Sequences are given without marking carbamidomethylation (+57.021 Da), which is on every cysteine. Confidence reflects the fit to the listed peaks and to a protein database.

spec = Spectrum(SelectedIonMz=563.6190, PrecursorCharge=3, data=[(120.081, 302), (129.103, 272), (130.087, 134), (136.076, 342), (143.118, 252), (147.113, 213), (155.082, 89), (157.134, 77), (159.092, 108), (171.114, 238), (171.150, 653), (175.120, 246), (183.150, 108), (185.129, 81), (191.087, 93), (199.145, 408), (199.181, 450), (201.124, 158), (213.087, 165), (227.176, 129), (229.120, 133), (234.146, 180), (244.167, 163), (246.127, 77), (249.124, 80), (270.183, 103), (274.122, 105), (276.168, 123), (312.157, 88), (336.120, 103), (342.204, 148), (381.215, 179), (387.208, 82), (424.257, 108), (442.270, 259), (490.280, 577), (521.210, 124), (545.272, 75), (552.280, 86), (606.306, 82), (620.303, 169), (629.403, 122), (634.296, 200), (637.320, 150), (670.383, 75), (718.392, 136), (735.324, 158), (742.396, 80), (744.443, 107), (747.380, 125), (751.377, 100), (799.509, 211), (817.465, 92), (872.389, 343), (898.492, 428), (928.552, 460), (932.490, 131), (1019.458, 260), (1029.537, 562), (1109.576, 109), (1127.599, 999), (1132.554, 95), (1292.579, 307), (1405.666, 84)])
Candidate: VALLCLFHDSQETR (firm, 99%)
Molecular formula: C73H117N21O23S | Calculated mass: 1687.8352 Da | Protein match: 5'-deoxynucleotidase (yfbR, A0ABY3ZF04) | Location: 63-76
Peak annotations: 120.081 (immonium F); 143.118 (a2); 171.114 (b2); 175.120 (y1); 276.168 (y2); 387.208 (LLC internal); 620.303 (y5); 735.324 (y6); 817.465 (b7); 872.389 (y7); 1019.458 (y8); 1132.554 (y9); 1292.579 (y10); 1405.666 (y11)

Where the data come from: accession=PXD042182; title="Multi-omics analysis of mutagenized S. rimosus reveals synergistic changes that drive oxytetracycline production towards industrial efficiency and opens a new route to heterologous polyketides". The sample analysed here came from Streptomyces rimosus subsp. rimosus. Experimental condition: material: cells. The digesting enzyme was trypsin. Instrument for these spectra: Q Exactive HF. Fragment m/z values are singly charged equivalents where a charge could be assigned, and as recorded otherwise.